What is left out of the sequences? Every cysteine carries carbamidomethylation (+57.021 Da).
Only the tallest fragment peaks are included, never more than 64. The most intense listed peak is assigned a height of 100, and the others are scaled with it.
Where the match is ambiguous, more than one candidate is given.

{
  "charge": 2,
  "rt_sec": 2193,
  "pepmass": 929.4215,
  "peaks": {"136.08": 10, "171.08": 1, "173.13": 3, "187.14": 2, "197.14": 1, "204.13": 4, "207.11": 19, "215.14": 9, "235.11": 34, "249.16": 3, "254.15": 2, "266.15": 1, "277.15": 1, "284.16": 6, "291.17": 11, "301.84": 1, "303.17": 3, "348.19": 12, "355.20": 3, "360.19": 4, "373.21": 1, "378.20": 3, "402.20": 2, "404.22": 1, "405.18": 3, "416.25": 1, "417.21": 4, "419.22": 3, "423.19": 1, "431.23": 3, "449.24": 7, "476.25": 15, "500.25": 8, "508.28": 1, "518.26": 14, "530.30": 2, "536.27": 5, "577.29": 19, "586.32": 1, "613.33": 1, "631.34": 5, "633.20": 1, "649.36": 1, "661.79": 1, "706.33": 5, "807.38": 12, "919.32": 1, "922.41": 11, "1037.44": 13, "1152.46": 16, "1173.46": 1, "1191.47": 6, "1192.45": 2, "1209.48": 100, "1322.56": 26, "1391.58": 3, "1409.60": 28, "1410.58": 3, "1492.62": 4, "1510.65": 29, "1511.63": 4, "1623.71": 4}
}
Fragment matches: [(204.13, "y2"), (291.17, "y3"), (419.22, "y4"), (476.25, "y5"), (577.29, "y6"), (706.33, "y7"), (807.38, "y8"), (922.41, "y9"), (1037.44, "y10"), (1152.46, "y11"), (1209.48, "y12"), (1322.56, "y13"), (661.79, "y13++"), (1409.60, "y14"), (1510.65, "y15"), (235.11, "b2"), (348.19, "b3"), (449.24, "b4"), (536.27, "b5"), (402.20, "y4-NH3"), (1191.47, "y12-H2O"), (1192.45, "y12-NH3"), (1391.58, "y14-H2O"), (431.23, "b4-H2O"), (518.26, "b5-H2O"), (631.34, "b6-H2O"), (207.11, "a2"), (508.28, "a5"), (187.14, "int IT-CO"), (215.14, "int IT"), (249.16, "int YI-CO"), (277.15, "int YI"), (360.19, "int YIT-H2O"), (378.20, "int YIT"), (136.08, "imm Y")]
First choice: AYITSLGDDDTETGQSGK [high, 99%]
Elemental formula: C76H120N20O34
Theoretical neutral mass: 1856.8276 Da
Backbone bonds with an ion: 15 of 17
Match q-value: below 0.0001

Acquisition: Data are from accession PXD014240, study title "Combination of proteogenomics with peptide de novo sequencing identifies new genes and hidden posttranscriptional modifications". The sample material stems from Sordaria macrospora. Conditions of this sample: strain: R19027 (wild type); genotype: wild type; genome: PRJNA391581; material: mycelium; time: 7 days; medium: BMM liquid medium; method: trypsin digestion, pH 8. The proteins underwent trypsin digestion.